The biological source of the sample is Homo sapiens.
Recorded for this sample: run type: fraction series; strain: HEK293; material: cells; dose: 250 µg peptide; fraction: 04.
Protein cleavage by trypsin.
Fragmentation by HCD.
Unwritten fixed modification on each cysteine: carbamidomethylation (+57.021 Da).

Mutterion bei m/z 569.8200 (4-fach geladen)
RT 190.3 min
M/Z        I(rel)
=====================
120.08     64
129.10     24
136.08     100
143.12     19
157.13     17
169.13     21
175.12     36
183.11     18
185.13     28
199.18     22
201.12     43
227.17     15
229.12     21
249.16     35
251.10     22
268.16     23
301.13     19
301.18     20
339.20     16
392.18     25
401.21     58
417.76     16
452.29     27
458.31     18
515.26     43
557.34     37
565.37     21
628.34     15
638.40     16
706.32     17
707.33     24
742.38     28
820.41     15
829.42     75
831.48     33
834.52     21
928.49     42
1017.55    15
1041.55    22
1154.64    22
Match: IAIPGLAGAGN(+0.98)SVLLVSNLNPER
Probability: 0.80
Alternatives: IAIPGLAGAGNSVLLVSNLNPER isolated at M+1, probability 0.20
Either deamidation, or the instrument picked a heavier isotope.
Species: Homo sapiens
Annotation (top candidate): 175.12 [y1+]; 401.21 [y3+]; 515.26 [y4+]; 628.34 [y5+]; 742.38 [y6+]; 829.42 [y7+]; 928.49 [y8+]; 1154.64 [y10+]; 185.13 [b2+]; 452.29 [b5+]; 565.37 [b6+]; 157.13 [a2+]; 268.16 [internal-IPG]; 339.20 [internal-AIPG]